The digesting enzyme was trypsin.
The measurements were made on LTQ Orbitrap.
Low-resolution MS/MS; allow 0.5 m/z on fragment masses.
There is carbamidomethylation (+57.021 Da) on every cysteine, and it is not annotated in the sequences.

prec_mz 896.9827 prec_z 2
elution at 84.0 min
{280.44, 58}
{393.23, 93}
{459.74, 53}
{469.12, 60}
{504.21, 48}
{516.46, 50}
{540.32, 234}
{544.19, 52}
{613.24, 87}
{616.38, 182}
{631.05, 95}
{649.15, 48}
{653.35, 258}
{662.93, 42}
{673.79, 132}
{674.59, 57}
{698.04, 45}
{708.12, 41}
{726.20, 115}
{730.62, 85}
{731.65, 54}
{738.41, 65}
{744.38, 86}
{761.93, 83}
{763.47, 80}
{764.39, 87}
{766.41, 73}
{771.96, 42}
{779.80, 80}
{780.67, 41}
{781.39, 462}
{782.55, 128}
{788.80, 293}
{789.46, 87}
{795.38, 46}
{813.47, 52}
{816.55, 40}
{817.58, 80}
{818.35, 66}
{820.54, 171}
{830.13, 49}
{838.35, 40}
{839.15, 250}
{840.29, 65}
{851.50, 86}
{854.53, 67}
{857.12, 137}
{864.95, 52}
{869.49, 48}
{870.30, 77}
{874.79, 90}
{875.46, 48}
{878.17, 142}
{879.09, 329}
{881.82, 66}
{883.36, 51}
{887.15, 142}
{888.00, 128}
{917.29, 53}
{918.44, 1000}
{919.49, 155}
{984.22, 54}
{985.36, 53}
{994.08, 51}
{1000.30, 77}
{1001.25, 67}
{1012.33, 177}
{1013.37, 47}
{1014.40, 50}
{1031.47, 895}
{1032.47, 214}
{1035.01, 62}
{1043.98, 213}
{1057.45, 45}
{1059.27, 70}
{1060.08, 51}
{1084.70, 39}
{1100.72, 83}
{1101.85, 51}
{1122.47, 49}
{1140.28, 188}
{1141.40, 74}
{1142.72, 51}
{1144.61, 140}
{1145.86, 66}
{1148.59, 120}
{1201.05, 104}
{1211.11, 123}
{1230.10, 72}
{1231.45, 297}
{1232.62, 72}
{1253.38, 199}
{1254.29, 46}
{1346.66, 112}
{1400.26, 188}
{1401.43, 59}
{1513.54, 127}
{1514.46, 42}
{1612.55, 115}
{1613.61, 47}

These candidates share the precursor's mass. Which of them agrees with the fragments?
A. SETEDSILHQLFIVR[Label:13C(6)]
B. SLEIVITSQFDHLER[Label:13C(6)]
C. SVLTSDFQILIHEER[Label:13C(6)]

SETEDSILHQLFIVR[Label:13C(6)], listed as A. Matched fragment ions of the b and y series: 25 for A, 1 for B and 4 for C.

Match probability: 0.99
What each peak is: 393.23 = y3 | 459.74 = y7^2+ | 540.32 = y4 | 544.19 = b5-H2O | 616.38 = y10^2+ | 631.05 = b6-H2O | 649.15 = b6 | 653.35 = y5 | 673.79 = y11^2+ | 738.41 = y12^2+ | 763.47 = y6-H2O | 764.39 = y6-NH3 | 781.39 = y6 | 782.55 = y6 isotope | 788.80 = y13^2+ | 875.46 = b8 | 918.44 = y7 | 919.49 = y7 isotope | 1012.33 = b9 | 1013.37 = b9 isotope | 1014.40 = y8-NH3 | 1031.47 = y8 | 1032.47 = y8 isotope | 1122.47 = b10-H2O | 1140.28 = b10 | 1141.40 = b10 isotope | 1144.61 = y9 | 1231.45 = y10 | 1232.62 = y10 isotope | 1253.38 = b11 | 1254.29 = b11 isotope | 1346.66 = y11 | 1513.54 = b13 | 1514.46 = b13 isotope | 1612.55 = b14 | 1613.61 = b14 isotope